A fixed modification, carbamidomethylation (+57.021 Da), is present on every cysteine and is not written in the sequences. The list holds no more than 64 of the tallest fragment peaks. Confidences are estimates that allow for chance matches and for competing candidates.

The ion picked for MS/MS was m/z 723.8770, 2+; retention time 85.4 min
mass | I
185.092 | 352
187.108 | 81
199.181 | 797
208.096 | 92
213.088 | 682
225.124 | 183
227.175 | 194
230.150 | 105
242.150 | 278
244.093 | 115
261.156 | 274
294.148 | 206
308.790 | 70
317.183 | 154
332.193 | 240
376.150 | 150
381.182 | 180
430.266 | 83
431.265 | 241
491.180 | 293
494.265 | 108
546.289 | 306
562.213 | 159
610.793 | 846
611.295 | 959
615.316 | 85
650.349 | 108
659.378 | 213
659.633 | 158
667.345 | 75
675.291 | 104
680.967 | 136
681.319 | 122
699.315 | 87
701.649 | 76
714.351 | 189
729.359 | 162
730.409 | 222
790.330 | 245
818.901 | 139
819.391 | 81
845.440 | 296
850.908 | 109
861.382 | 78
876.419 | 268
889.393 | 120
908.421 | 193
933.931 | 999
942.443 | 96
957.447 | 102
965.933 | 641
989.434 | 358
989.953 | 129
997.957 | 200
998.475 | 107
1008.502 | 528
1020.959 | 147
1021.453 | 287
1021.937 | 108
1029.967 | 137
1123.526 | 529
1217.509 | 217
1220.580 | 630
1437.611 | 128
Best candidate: LLPDYDALDVANK
Assignment confidence: secure, 99%
Next best: none close
Modifications: none | Share of listed intensity explained: 45% | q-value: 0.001
Assignments:
- a2, 199.181
- b2, 227.175
- y2, 261.156
- y3, 332.193
- int(PDY), 376.150
- y4, 431.265
- int(PDYD), 491.180
- y5, 546.289
- int(PDYDA), 562.213
- y11(2+), 610.793
- y11(2+) 13C, 611.295
- y6, 659.378
- y12(2+), 667.345
- y7, 730.409
- y8, 845.440
- b9-18, 998.475
- y9, 1008.502
- y10, 1123.526
- y11, 1220.580

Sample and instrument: The study covers Ramazzottius varieornatus and Hypsibius exemplaris. Recorded for this sample: material: storage cells; treatment: starved 48 h. Digest: trypsin. Instrument: Orbitrap Exploris 480 (fragmentation by HCD).